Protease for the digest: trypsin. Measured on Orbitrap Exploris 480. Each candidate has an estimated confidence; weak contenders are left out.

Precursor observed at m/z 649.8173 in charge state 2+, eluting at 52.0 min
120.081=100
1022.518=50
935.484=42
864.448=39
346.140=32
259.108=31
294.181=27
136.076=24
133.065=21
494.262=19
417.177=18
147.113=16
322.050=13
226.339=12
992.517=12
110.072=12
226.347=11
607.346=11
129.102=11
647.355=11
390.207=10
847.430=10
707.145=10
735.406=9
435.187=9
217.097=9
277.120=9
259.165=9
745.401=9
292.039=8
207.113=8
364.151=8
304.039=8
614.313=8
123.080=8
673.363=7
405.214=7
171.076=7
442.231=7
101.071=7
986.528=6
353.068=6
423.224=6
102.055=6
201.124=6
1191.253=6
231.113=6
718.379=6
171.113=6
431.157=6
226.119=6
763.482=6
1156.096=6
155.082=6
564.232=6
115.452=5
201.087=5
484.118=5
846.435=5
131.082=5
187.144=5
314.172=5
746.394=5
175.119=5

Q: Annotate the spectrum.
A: 147.11 [y1 +K]; 294.18 [y2 +F]; 423.22 [y3 +E]; 494.26 [y4 +A]; 607.35 [y5 +I]; 735.41 [y6 +Q]; 864.45 [y7 +E]; 935.48 [y8 +A]; 1022.52 [y9 +S]; 277.12 [b2 +[+42.0106]-SF]; 364.15 [b3 +S]; 435.19 [b4 +A]; 564.23 [b5 +E]; 129.10 [y1-H2O]; 405.21 [y3-H2O]; 718.38 [y6-NH3]; 846.44 [y7-H2O]; 259.11 [b2-H2O]; 346.14 [b3-H2O]; 417.18 [b4-H2O]; 102.06 [a1]; 201.09 [internal AE]; 314.17 [internal IAE]; 442.23 [internal AEQI]; 101.07 [imm(Q)]; 120.08 [imm(F)]

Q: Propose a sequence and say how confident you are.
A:
* [+42.0106]-SFSAEQIAEFK (prob. 99%)

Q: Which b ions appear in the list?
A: b2, b3, b4 and b5.

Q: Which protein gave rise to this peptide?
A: Myosin light chain 1/3, skeletal muscle isoform (MYL1, A0A8C6E691, Moschus moschiferus), residues 2 to 12.

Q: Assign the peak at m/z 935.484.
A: Assignment for m/z 935.484: y8, i.e. the last 8 residues (AEQIAEFK), charge 1+.